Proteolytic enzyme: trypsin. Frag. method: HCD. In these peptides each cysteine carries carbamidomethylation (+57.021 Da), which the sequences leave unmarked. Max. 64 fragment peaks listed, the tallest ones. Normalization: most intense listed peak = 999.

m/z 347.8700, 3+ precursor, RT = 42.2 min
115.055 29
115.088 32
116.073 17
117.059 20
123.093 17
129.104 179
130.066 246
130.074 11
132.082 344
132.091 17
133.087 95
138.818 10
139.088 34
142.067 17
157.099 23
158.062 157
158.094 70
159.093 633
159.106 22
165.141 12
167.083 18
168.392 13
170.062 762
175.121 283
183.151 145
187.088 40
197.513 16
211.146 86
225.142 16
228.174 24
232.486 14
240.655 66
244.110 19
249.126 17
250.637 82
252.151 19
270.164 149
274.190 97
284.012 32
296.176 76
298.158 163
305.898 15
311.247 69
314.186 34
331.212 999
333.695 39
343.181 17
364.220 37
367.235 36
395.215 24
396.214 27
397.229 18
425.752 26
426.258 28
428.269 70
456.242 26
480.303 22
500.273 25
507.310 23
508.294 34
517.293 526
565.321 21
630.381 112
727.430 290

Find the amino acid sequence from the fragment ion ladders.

At charge 3+, a precursor m/z of 347.8700 gives a neutral mass of 1040.588 Da.

y ions read from the C-terminal end; the starting point is water plus a proton (19.018):
y1 175.121: +156.103 = R
y2 274.190: +99.069 = V
y3 331.212: +57.022 = G
y4 517.293: +186.081 = W
y5 630.381: +113.088 = L/I
y6 727.430: +97.049 = P
MH+ - last y ion: 314.17 = tentatively K + W, order unknown

The steps fix (314.17 Da)PLWGVR, where a mass stands for residues that they leave open. L is written for L/I.

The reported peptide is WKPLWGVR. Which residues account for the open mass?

The gap of 314.17 is WK, calculated 314.174.
Calculated mass 1040.592 Da; observed 1040.588 Da.

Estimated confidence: high
Peak labels:
m/z 129.104: int. GV-CO
m/z 157.099: int. GV
m/z 158.094: b2++
m/z 159.093: W immonium
m/z 175.121: y1
m/z 183.151: int. PL-CO
m/z 211.146: int. PL
m/z 244.110: int. WG
m/z 250.637: y4-NH3++
m/z 274.190: y2
m/z 298.158: b2-NH3
m/z 314.186: y3-NH3
m/z 331.212: y3
m/z 343.181: int. WGV
m/z 364.220: y6++
m/z 395.215: b3-NH3
m/z 397.229: int. PLW
m/z 428.269: y7++
m/z 507.310: b4-H2O
m/z 508.294: b4-NH3
m/z 517.293: y4
m/z 630.381: y5
m/z 727.430: y6